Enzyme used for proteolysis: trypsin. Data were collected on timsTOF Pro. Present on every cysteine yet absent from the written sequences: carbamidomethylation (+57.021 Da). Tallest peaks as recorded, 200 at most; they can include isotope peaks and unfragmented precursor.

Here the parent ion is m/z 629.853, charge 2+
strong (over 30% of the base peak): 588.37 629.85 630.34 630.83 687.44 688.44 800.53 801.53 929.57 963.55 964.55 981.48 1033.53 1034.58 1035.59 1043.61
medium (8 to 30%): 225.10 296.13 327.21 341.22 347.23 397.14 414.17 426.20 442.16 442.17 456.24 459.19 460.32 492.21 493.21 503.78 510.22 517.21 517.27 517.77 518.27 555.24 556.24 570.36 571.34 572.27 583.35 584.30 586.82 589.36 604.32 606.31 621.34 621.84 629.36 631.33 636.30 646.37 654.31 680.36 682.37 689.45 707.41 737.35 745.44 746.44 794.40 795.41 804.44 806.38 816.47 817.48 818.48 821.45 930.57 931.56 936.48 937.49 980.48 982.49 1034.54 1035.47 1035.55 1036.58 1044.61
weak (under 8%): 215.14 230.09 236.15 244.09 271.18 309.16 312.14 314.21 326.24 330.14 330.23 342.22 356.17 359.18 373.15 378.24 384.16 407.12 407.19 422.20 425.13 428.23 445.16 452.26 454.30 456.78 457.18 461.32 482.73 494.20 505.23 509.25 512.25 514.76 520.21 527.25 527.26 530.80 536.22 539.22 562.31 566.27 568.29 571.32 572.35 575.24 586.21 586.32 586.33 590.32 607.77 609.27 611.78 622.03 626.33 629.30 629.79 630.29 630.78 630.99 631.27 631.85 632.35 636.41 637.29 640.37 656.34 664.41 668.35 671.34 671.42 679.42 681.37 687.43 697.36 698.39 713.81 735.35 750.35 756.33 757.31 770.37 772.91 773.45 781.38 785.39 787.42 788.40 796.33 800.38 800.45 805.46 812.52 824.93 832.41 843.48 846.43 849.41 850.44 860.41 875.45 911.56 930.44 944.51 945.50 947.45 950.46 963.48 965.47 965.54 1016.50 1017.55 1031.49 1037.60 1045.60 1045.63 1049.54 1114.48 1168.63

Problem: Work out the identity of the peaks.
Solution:
687.44,y6
800.53,y7
688.44,y6 13C
1043.61,y9
801.53,y7 13C
929.57,y8
588.37,y5
1044.61,y9 13C
555.24,b5-NH3
442.16,b4-NH3
347.23,y3
341.22,int(IVQ)
621.34,prec-NH3 2+
460.32,y4
689.45,y6 13C2
459.19,b4
572.27,b5
654.31,b6-NH3
930.57,y8 13C
571.34,y5-NH3
556.24,b5-NH3 13C
570.36,y5-H2O
621.84,prec-NH3 2+ 13C
314.21,int(ILS)
911.56,y8-H2O
330.14,b3
781.38,b7-H2O
671.34,b6
454.30,int(IVQI)
342.22,int(IVQ) 13C
461.32,y4 13C

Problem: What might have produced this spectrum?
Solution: TNNEIVQILSK
How sure: 99%
Alternatives: n/a

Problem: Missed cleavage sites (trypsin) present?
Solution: Missed sites: 0.

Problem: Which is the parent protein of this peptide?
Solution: MADS-box domain-containing protein (XAT740_LOCUS6816, A0A813Y4M6, Adineta ricciae), residues 80 to 90.